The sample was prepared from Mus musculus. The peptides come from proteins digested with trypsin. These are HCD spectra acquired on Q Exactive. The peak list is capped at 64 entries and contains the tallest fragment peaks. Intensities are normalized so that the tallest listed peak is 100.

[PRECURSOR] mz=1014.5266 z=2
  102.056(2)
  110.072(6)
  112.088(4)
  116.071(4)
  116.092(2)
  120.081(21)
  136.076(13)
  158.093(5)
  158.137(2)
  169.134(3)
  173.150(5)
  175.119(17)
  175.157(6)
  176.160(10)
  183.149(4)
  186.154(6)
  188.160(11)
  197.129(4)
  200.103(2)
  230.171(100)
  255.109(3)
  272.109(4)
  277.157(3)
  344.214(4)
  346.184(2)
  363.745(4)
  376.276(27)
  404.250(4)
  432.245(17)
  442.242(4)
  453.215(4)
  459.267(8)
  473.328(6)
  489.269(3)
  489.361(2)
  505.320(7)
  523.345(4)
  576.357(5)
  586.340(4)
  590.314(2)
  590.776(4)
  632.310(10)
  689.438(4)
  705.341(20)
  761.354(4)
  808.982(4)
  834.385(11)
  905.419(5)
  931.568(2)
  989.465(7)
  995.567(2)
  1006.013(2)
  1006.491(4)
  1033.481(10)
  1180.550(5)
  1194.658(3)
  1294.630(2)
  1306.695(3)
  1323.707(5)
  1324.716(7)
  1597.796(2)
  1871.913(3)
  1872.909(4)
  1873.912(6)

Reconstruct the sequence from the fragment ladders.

The precursor at m/z 1014.5266, charge 2+, has a neutral mass of 2027.039 Da.

y series, read from the C-terminus, starting from water plus a proton (19.018):
y1 175.119: +156.101 = R
y3 346.184: +171.065 = tentatively G + N, order unknown
y4 459.267: +113.083 = L/I
y 995.567: +536.300 = an open gap
y 1194.658: +199.091 = tentatively A + Q, order unknown
y 1323.707: +129.049 = E
MH+ - last y ion: 704.34 = an open gap

Take a proton (1.007) as the start and read the b series from the N-terminus:
b 432.245: +431.238 = tentatively A + M, or D + S, after taking off the terminal +229.16, order unknown
b 489.269: +57.024 = G
b 590.314: +101.045 = T
b 705.341: +115.027 = D
b 834.385: +129.044 = E
b 905.419: +71.034 = A
b 1033.481: +128.062 = Q
b 1180.550: +147.069 = F

The complement of y 459.267 lies 389.24 from b 1180.550: an open gap

What the steps support is <431.238>GTDEAQF<389.24>L<171.065>R; they leave the rest open. Read L as L or I.

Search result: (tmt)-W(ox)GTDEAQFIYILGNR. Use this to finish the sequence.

431.238: (tmt)-W(ox), 431.237 by calculation
389.24: IYI, 389.231 by calculation
171.065: GN, 171.064 by calculation
Calculated mass 2027.032 Da; observed 2027.039 Da.

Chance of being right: 90%
Peak assignments: y(1) (175.119) | y(3) (346.184) | y(4) (459.267) | y(8) (995.567) | y(10) (1194.658) | y(11) (1323.707) | b(1) (432.245) | b(2) (489.269) | b(3) (590.314) | b(4) (705.341) | b(5) (834.385) | b(6) (905.419) | b(7) (1033.481) | b(8) (1180.550) | y(1)-NH3 (158.093) | y(4)-NH3 (442.242) | a(1) (404.250) | precursor-NH3^2 (1006.013) | imm E (102.056) | imm R-NH3 (112.088) | imm F (120.081) | imm Y (136.076) | intact tag (230.171) | y(11) iso1 (1324.716)